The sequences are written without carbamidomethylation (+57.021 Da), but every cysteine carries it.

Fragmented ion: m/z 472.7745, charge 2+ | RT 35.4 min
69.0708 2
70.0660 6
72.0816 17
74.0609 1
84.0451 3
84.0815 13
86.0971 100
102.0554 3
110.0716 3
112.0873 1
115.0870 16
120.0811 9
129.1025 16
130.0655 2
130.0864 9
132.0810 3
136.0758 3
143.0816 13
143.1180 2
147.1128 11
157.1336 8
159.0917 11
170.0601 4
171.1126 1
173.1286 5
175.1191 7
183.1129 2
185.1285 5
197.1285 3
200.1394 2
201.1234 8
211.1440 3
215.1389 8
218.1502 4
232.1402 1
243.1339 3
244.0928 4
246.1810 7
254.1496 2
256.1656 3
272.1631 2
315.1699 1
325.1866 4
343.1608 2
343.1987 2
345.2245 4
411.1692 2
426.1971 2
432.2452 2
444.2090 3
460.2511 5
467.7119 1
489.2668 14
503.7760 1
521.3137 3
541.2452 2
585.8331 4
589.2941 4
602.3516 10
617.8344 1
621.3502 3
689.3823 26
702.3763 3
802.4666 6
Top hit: AAISLGGEVK
Confidence in the match: near certain
Modifications: none; Molecular formula: C41H73N11O14; Theoretical neutral mass: 943.5338 Da; Precursor error: +0.6 ppm; Share of listed intensity explained: 73%; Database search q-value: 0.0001
Ions assigned:
72.0816  Imm-V
84.0451  Imm-E-H2O
84.0815  Imm-K-NH3
86.0971  Imm-L/I
102.0554  Imm-E
115.0870  a2
129.1025  y1-H2O
130.0864  y1-NH3
143.0816  b2
143.1180  int(LG-CO)
147.1128  y1
157.1336  int(AI-CO)
171.1126  int(LG)
173.1286  int(IS-CO)
183.1129  int(IS-H2O)
185.1285  int(AI)
201.1234  int(IS)
244.0928  int(GGE)
246.1810  y2
254.1496  int(AIS-H2O)
256.1656  b3
272.1631  int(AIS)
325.1866  b4-H2O
343.1608  int(GGEV)
343.1987  b4
432.2452  y4
489.2668  y5
602.3516  y6
689.3823  y7
802.4666  y8

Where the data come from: Organism of origin: Moorella thermoacetica ATCC 39073. The sample: strain: ATCC 39073; material: spores; treatment: sporulation at 55 °C; medium: meat liver agar; extract: total spore protein extract. Cleavage enzyme: trypsin. Peptides were fragmented with HCD and the spectra were recorded on Exactive Plus.